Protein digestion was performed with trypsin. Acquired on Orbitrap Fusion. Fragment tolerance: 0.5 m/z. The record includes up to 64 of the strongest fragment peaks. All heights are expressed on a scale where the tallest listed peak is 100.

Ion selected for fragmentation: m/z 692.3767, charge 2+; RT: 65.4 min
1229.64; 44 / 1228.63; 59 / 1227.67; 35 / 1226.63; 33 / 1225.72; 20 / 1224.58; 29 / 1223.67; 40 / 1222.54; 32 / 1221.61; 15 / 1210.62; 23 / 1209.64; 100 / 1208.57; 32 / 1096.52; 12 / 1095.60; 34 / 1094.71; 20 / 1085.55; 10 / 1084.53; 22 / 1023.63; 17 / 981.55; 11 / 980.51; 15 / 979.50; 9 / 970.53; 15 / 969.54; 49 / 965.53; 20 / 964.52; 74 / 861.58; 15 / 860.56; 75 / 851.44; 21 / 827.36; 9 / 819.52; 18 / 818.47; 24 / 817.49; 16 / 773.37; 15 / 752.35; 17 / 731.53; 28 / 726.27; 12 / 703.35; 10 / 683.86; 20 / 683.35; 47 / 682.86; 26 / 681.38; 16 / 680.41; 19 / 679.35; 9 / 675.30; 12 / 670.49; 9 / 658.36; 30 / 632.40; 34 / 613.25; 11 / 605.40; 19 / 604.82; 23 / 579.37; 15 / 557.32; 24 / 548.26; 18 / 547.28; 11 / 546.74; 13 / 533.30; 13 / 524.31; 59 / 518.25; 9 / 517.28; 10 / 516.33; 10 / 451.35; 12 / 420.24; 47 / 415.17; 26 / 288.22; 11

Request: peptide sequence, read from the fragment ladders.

Neutral precursor mass: 1382.739 Da, from m/z 692.3767 at charge 2+.

y-ion ladder, read starting at the C-terminus, from H2O plus a proton (19.018):
y? 524.31: +505.29 = a gap (residues unknown)
y? 752.35: +228.04 = possibly D + L/I, or E + V, or M + P, or N + N (order not shown)
y? 851.44: +99.09 = V
y? 964.52: +113.08 = L/I
Between the last y ion and the whole peptide (MH+): 419.23 = D with the terminal +304.21

b series, read from the N-terminus, beginning at a proton (1.007):
b1 420.24: +419.23 = D with the terminal +304.21
b2 533.30: +113.06 = L/I
b3 632.40: +99.10 = V
b4 731.53: +99.13 = V
b5 860.56: +129.03 = E
b6 1023.63: +163.07 = Y
b7 1094.71: +71.08 = A
b8 1209.64: +114.93 = D
What remains between the final b ion and the whole peptide (MH+, less water)? 156.10 = R

The matching sequence is (+304.21)-DIVVEYADR, which has a calculated mass of 1382.737 Da. The mass differences alone cannot distinguish L from I.

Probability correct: 0.99
Fragment ions:
- b1, 420.24
- y4, 524.31
- b2, 533.30
- b3, 632.40
- p-H2O++, 683.35
- b4, 731.53
- y6, 752.35
- y7, 851.44
- b5, 860.56
- b5 iso1, 861.58
- y8, 964.52
- y8 iso1, 965.53
- b6, 1023.63
- b7, 1094.71
- b8, 1209.64
- b8 iso1, 1210.62